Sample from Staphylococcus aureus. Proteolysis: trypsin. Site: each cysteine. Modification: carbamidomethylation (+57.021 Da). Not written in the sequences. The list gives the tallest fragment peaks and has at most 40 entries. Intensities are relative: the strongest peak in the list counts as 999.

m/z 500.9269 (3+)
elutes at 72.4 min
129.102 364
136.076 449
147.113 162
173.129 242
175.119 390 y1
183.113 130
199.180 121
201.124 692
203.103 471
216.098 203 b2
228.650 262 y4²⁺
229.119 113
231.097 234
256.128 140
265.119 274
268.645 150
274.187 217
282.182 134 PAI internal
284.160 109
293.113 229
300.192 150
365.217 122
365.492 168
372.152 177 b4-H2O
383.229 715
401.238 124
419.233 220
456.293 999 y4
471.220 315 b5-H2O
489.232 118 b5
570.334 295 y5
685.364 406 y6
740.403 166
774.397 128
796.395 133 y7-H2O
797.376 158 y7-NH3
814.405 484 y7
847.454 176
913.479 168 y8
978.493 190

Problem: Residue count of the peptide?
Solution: A total of 14 residues.

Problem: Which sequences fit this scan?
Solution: TNSSVVVEDNPAIR
How sure: confident, 99%

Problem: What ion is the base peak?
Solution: The ion y4 gives the peak at m/z 456.293; it corresponds to the last 4 residues (PAIR), charge 1+.

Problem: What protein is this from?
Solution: Large ribosomal subunit protein uL30 (rpmD, P0A0F9), residues 31 to 44.

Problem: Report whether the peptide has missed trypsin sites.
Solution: Count: 0.

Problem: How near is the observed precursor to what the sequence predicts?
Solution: theoretical_mz=500.9266; error=+0.6 ppm.